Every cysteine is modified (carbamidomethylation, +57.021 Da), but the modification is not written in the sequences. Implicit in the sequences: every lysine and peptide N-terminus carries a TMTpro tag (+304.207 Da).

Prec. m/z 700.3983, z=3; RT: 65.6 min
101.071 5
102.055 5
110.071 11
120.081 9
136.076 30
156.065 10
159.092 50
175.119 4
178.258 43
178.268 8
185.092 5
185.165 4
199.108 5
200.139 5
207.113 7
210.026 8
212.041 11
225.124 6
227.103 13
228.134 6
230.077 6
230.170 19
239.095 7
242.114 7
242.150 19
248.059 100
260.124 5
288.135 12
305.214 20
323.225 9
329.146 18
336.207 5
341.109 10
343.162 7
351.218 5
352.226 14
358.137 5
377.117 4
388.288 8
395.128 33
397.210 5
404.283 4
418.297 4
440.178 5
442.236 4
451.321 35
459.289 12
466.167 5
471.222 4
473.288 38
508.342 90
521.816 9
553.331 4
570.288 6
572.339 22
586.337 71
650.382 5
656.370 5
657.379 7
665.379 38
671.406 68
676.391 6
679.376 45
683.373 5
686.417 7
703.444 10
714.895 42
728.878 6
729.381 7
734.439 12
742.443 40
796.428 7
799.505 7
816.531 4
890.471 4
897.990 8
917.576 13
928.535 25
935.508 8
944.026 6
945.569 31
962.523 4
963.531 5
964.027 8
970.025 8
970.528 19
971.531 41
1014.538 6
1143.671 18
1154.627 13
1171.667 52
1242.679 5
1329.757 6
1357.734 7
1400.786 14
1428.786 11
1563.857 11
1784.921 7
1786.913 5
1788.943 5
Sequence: RLEIEPEWAYGK
Confidence: confident, 99%
Mods: only the fixed ones | Chemical formula: C85[13C]14H153N19[15N]4O26 | Monoisotopic mass: 2098.1708 Da | Precursor mass error: +1.1 ppm | Matched intensity: 50% | From protein: Peptidyl-prolyl cis-trans isomerase FKBP3 (Fkbp3, Q62446) | Protein positions: 189-200 | Species: Mus musculus
Peak labels: 102.055: Imm-E, 136.076: Imm-Y, 159.092: Imm-W, 199.108: internal EP-CO, 227.103: internal EP, 305.214: cleaved tag, 336.207: y3 2+, 352.226: b3 2+, 451.321: y1, 473.288: b5 2+, 508.342: y2, 521.816: b6 2+, 586.337: b7 2+, 671.406: y3, 679.376: b8 2+, 686.417: b3-NH3, 703.444: b3, 714.895: b9 2+, 742.443: y4, 796.428: b10 2+, 799.505: b4-NH3, 816.531: b4, 917.576: a5, 945.569: b5, 1143.671: a7, 1154.627: y7, 1171.667: b7, 1400.786: a9, 1428.786: b9

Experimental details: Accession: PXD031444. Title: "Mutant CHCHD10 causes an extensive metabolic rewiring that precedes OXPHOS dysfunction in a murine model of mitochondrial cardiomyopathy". Species of origin: Mus musculus. The protease used was trypsin. Acquisition: HCD on Orbitrap Fusion Lumos.